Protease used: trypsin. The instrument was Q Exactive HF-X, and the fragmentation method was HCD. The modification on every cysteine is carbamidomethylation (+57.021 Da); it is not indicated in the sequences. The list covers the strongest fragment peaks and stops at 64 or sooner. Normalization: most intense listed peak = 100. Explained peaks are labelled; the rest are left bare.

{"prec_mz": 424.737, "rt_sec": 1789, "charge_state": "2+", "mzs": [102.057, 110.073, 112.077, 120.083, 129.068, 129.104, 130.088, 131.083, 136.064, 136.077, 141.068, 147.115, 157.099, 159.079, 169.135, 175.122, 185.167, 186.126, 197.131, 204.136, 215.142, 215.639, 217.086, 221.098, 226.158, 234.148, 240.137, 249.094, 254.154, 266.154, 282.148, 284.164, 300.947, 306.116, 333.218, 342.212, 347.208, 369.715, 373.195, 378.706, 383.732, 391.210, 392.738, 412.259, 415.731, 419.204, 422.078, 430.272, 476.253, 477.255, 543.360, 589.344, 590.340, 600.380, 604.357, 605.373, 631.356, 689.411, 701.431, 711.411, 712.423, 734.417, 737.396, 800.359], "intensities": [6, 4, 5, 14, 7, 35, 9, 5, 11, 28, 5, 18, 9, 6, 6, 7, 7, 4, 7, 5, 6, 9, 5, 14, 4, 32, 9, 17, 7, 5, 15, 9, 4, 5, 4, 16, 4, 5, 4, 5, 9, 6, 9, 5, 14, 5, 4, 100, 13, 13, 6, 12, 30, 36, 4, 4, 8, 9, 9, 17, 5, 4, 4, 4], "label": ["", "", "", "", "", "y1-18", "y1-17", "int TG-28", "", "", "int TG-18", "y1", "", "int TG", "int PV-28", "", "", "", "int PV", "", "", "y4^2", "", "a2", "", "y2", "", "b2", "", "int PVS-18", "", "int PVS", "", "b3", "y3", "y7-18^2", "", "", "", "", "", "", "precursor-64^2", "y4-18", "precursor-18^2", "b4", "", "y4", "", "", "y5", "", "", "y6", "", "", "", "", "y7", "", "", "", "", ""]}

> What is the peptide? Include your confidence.
M[+15.9949]TGIPVSK (confidence 0.99)